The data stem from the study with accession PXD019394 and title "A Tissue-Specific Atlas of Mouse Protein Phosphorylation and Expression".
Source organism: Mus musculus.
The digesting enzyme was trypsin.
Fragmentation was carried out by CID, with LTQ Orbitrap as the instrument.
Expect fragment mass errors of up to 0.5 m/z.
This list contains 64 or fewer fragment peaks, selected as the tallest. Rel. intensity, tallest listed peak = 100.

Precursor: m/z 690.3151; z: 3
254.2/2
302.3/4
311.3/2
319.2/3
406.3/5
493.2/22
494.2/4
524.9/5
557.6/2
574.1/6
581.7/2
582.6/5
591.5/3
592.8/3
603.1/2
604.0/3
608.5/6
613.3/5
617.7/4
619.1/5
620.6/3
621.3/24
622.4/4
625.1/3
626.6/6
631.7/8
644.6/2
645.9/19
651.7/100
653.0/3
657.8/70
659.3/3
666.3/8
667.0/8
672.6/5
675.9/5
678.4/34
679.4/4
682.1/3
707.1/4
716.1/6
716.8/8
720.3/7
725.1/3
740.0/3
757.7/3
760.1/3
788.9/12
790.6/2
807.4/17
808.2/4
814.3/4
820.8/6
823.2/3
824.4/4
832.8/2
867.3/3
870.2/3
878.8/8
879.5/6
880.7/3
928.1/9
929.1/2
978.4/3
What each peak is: 319.2: y3 +GSR, 493.2: y5 +SS, 621.3: y6 +Q, 720.3: y7 +V, 807.4: y8 +S, 928.1: y17++, 978.4: y18++ +T, 707.1: b6, 788.9: b14++, 878.8: y17-H3PO4++, 666.3: b12-H2O++, 740.0: b14-H3PO4++, 657.8: prec-H3PO4+++, 494.2: y5 13C, 622.4: y6 13C, 808.2: y8 13C
Potential peptides:
1. LTGS[Phospho]TS[Phospho]SLNKLSVQSSGSR (prob. 40%)
2. LTGS[Phospho]TSS[Phospho]LNKLSVQSSGSR (prob. 15%)
3. LTGS[Phospho]T[Phospho]SSLNKLSVQSSGSR (prob. 15%)
4. LTGST[Phospho]S[Phospho]SLNKLSVQSSGSR (prob. 10%)
Same sequence; the site is what is uncertain.
Observed mass: 2067.923 Da